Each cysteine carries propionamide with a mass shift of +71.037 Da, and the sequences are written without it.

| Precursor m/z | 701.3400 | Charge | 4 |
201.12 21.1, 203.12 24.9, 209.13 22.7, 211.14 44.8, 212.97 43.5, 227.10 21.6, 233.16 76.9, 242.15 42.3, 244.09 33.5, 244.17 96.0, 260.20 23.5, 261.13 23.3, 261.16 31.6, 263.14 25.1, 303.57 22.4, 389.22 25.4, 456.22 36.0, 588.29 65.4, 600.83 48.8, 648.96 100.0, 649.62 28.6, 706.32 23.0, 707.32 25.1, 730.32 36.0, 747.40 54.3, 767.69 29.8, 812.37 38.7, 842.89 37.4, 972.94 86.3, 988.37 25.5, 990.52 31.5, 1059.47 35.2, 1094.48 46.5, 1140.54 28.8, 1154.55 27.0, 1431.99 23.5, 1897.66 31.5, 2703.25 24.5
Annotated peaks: y2 +PK = 244.17, y7 = 812.37, y8²⁺ +V = 456.22, y15²⁺ = 842.89, y17²⁺ +PY = 972.94, y17³⁺ = 648.96, y19³⁺ +GD = 706.32, y20²⁺ +A = 1094.48, y21³⁺ +L = 767.69, b2 +FL = 261.16, b3 +Q = 389.22, a2 = 233.16, internal LQ = 242.15, internal QD = 244.09
Interpretation: FLQLLAGDPYSEKDAQDVHCDAAPK (very likely, 90%)
Matched intensity: 48% | Backbone bonds with an ion: 10 of 24 | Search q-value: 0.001 | Neutral mass: 2801.331 Da

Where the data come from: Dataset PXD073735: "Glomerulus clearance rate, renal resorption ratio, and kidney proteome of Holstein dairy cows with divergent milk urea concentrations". Biological source: Bos taurus. Experimental condition: strain: German Holstein; material: kidney cortex and medulla; medium: total mixed ration, 15% crude protein. The proteins had been digested by trypsin. Spectra were acquired on Q Exactive HF.